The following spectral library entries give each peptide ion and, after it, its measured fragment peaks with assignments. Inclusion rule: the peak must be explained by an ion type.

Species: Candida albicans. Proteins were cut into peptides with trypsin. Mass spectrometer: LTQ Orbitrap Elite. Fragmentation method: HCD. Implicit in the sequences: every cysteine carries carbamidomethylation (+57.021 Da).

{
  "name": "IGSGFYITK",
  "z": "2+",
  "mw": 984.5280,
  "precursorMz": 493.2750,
  "mz": [120.082, 129.103, 130.087, 136.077, 143.119, 147.114, 171.114, 248.162, 292.131, 361.246, 524.311, 815.433, 872.455],
  "intensity": [100.0, 58.4, 34.7, 91.6, 25.1, 66.4, 33.9, 29.1, 15.4, 18.5, 9.6, 13.8, 39.3],
  "ion": ["imm F", "y1-H2O+", "y1-NH3+", "imm Y", "a2+", "y1+", "b2+", "y2+", "int SGF", "y3+", "y4+", "y7+", "y8+"]
}
Est. probability: 99%

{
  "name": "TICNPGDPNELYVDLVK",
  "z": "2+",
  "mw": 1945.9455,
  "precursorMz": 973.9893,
  "mz": [129.103, 130.087, 133.044, 136.077, 147.114, 187.145, 215.141, 246.182, 270.110, 341.148, 375.173, 454.235, 474.295, 489.212, 573.365, 595.327, 617.295, 729.882, 736.425, 849.512, 1189.654, 1304.673, 1361.710, 1458.757],
  "intensity": [27.0, 16.2, 79.1, 50.1, 36.8, 100.0, 59.5, 12.6, 43.9, 21.5, 28.3, 18.5, 24.5, 11.7, 19.3, 13.0, 14.6, 44.5, 21.5, 11.7, 93.5, 10.1, 18.8, 58.9],
  "ion": ["y1-H2O+", "y1-NH3+", "imm C(cam)", "imm Y", "y1+", "a2+", "b2+", "y2+", "int PGD", "int PNE", "b3+", "int PNEL", "y4+", "b4+", "y5+", "y10++", "int PNELY", "y13++", "y6+", "y7+", "y10+", "y11+", "y12+", "y13+"]
}
Est. probability: 99%

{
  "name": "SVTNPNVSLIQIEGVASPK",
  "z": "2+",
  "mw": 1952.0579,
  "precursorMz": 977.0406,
  "mz": [101.072, 129.103, 147.114, 159.114, 184.109, 187.109, 198.089, 212.104, 216.099, 244.167, 270.147, 288.157, 311.173, 315.168, 331.199, 357.179, 384.191, 398.207, 558.329, 596.266, 687.369, 695.338, 712.376, 776.446, 776.946, 800.461, 928.514, 1041.602, 1154.690, 1241.718, 1340.785, 1454.837, 1551.885],
  "intensity": [25.0, 16.3, 18.5, 75.3, 9.7, 73.2, 16.5, 72.4, 35.6, 43.5, 25.7, 22.5, 46.2, 13.5, 25.1, 12.3, 15.7, 18.0, 24.5, 16.9, 26.0, 9.8, 9.4, 17.7, 19.8, 23.4, 45.6, 47.7, 23.9, 100.0, 16.9, 10.5, 53.1],
  "ion": ["imm Q", "y1-H2O+", "y1+", "a2+", "int NP-CO", "b2+", "int TN-H2O", "int NP", "int TN", "y2+", "b3-H2O+", "b3+", "int PNV", "int VTN", "y3+", "int EGVA", "b4-H2O+", "int PNVS", "y6+", "b6-NH3+", "y7+", "b7-NH3+", "b7+", "y15++", "y15++ isotope", "y8+", "y9+", "y10+", "y11+", "y12+", "y13+", "y14+", "y15+"]
}
Est. probability: 99%

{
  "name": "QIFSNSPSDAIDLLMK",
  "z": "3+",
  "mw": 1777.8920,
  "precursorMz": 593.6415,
  "mz": [101.072, 104.054, 120.082, 129.103, 130.087, 147.114, 214.156, 242.151, 272.126, 278.155, 300.121, 300.158, 342.204, 391.238, 504.325, 572.284, 619.351, 659.327, 732.432, 803.466, 918.511, 1005.519],
  "intensity": [9.2, 6.1, 100.0, 29.4, 12.9, 23.2, 12.6, 7.3, 5.9, 9.1, 6.5, 6.6, 4.9, 5.1, 5.1, 5.8, 11.8, 6.7, 6.8, 5.9, 6.4, 5.9],
  "ion": ["a1+", "imm M", "imm F", "y1-H2O+", "y1-NH3+", "y1+", "a2+", "b2+", "int SPS", "y2+", "int PSD", "int DAI", "int IDL", "y3+", "y4+", "b5-H2O+", "y5+", "b6-H2O+", "y6+", "y7+", "y8+", "y9+"]
}
Est. probability: 99%

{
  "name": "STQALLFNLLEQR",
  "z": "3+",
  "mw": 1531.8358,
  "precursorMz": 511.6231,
  "mz": [101.072, 102.056, 120.082, 157.134, 158.094, 161.093, 171.078, 175.121, 185.130, 189.088, 199.182, 200.104, 200.141, 227.176, 228.136, 233.167, 240.099, 258.110, 261.161, 262.120, 286.152, 299.138, 301.153, 303.180, 313.189, 317.148, 375.206, 388.188, 432.223, 483.259, 501.271, 545.308, 658.391, 755.407, 772.437, 902.478, 919.503],
  "intensity": [18.5, 4.3, 100.0, 5.5, 5.1, 6.0, 7.3, 18.7, 4.8, 4.7, 14.7, 7.2, 6.7, 6.1, 3.4, 8.2, 3.4, 3.2, 4.3, 6.5, 5.9, 5.8, 3.4, 27.5, 6.4, 7.0, 4.3, 16.4, 33.5, 4.2, 8.7, 34.0, 13.7, 5.1, 14.5, 3.5, 5.1],
  "ion": ["imm Q", "imm E", "imm F", "int AL-CO", "y1-NH3+", "a2+", "b2-H2O+", "y1+", "int AL", "b2+", "int LL-CO", "int QA", "int NL-CO", "int LL", "int NL", "int LF-CO", "int EQ-H2O", "int EQ", "int LF", "int FN", "y2-NH3+", "b3-H2O+", "int TQA", "y2+", "int QAL", "b3+", "int LFN", "b4+", "y3+", "b5-H2O+", "b5+", "y4+", "y5+", "y6-NH3+", "y6+", "y7-NH3+", "y7+"]
}
Est. probability: 99%